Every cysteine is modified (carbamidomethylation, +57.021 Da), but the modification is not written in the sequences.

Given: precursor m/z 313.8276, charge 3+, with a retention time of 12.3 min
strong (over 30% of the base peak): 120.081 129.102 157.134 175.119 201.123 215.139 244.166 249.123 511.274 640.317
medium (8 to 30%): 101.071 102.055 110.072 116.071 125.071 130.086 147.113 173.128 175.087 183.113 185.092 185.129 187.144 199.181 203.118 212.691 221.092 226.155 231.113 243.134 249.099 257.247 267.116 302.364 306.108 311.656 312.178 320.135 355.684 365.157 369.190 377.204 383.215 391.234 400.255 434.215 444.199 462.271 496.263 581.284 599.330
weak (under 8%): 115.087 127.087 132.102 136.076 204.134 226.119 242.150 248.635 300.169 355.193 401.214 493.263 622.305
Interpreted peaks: imm(Q) at 101.071, imm(H) at 110.072, imm(F) at 120.081, y1-H2O at 129.102, y1-NH3 at 130.086, y1 at 147.113, a2 at 185.092, y2-H2O at 226.155, y6^3+ at 243.134, y2 at 244.166, y5^2+ at 300.169, y6-NH3^2+ at 355.684, y3 at 391.234, int(PQHA) at 434.215, y4 at 462.271, int(PQHAF) at 581.284, y5 at 599.330
Assignment: DPQHAFPK (0.99)
Calculated monoisotopic mass: 938.4610 Da
Error: -0.0 ppm
Bonds covered: 6 of 7
Precursor neutral mass: 938.461 Da
Residues the ladder does not order: D1-P2

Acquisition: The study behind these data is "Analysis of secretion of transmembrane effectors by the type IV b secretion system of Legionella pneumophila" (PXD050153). Taxonomy: Legionella pneumophila. Protease: trypsin. Fragment spectra were generated by HCD and measured on Q Exactive.